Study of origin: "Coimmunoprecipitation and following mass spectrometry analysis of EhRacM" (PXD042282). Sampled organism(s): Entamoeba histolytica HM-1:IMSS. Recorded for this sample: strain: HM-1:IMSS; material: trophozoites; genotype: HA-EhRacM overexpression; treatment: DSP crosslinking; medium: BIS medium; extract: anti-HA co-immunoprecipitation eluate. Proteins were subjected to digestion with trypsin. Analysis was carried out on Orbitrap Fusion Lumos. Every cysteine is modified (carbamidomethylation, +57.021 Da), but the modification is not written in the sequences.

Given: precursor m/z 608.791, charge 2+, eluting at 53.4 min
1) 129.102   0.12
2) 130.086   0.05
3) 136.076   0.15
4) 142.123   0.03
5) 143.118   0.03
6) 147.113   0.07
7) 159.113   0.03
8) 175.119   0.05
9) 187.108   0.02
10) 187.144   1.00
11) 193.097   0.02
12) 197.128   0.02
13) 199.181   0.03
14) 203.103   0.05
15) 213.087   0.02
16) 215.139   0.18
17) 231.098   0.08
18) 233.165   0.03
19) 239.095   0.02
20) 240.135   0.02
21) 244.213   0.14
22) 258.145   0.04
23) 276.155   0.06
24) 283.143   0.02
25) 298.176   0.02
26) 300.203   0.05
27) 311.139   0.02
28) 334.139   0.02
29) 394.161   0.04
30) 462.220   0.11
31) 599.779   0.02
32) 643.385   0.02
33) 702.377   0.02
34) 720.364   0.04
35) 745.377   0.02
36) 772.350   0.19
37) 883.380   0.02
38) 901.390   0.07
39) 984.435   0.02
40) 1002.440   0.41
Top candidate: TITEYFGEEK
Reliability: very high
Alternative assignments: none close
Modifications: none
Theoretical neutral mass: 1215.5659 Da
Explained intensity: 83%
Source protein: Heat shock protein 70, putative (EHI_148990, C4LT65)
Residues: 371-380
Species: Entamoeba histolytica
Measured neutral mass: 1215.567 Da
Peaks accounted for: y1-18 = 129.102 | y1-17 = 130.086 | Imm-Y = 136.076 | y1 = 147.113 | a2 = 187.144 | b2-18 = 197.128 | int. TE-28 = 203.103 | int. TE-18 = 213.087 | b2 = 215.139 | int. TE = 231.098 | y2-18 = 258.145 | y2 = 276.155 | int. YF-28 = 283.143 | b3-18 = 298.176 | int. YF = 311.139 | int. FGE = 334.139 | int. TEY = 394.161 | y4 = 462.220 | precursor-18^2 = 599.779 | y6 = 772.350 | y7-18 = 883.380 | y7 = 901.390 | y8-18 = 984.435 | y8 = 1002.440